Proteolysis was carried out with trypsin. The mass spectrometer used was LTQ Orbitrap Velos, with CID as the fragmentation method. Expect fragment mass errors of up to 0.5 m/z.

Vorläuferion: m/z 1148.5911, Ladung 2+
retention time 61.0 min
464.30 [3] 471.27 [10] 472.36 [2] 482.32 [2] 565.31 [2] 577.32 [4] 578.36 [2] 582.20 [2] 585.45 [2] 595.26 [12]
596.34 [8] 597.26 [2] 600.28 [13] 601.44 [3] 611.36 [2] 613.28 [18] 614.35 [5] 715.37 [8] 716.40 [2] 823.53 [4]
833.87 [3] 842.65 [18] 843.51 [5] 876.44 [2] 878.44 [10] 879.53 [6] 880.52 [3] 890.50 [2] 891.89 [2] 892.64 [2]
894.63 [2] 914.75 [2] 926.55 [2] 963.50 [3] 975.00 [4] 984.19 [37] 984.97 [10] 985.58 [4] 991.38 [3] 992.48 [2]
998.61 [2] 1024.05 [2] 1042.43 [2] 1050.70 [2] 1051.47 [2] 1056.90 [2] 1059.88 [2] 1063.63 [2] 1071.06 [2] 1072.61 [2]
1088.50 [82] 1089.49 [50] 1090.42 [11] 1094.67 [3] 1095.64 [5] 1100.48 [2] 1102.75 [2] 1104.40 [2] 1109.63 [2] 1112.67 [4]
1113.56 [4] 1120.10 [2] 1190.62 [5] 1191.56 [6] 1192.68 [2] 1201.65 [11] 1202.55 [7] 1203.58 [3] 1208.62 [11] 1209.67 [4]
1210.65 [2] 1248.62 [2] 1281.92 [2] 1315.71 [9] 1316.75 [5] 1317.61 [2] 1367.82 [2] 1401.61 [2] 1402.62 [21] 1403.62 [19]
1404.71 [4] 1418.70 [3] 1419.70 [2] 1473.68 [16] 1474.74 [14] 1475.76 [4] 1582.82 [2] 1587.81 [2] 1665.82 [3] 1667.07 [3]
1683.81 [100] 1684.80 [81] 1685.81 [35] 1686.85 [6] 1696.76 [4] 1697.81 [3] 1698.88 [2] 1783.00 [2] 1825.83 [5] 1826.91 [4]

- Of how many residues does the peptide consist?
  Residues: 21.

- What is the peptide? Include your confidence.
  LTDPSVPIASNLPLYDEPAQR
P(correct): 99%
Runners-up: nothing close

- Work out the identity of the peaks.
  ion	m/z
y4	471.27
y4 iso1	472.36
y5-H2O	582.20
b6-H2O	595.26
y5	600.28
b6	613.28
b6 iso1	614.35
y6	715.37
y6 iso1	716.40
b8	823.53
y15^2	842.65
b9-H2O	876.44
y7	878.44
y7 iso1	879.53
y16^2	891.89
b10-H2O	963.50
y18^2	984.19
y8	991.38
y8 iso1	992.48
y9	1088.50
y9 iso1	1089.49
b11	1095.64
b12-H2O	1190.62
b12-NH3	1191.56
b12-NH3 iso1	1192.68
y10	1201.65
y10 iso1	1202.55
b12	1208.62
b12 iso1	1209.67
y11	1315.71
y11 iso1	1316.75
y12	1402.62
y12 iso1	1403.62
b14	1418.70
b14 iso1	1419.70
y13	1473.68
y13 iso1	1474.74
y15-H2O	1665.82
y15	1683.81
y15 iso1	1684.80
b16	1696.76
b16 iso1	1697.81
y16	1783.00
b17	1825.83
b17 iso1	1826.91

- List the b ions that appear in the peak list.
  b6, b8, b11, b12, b14, b16 and b17.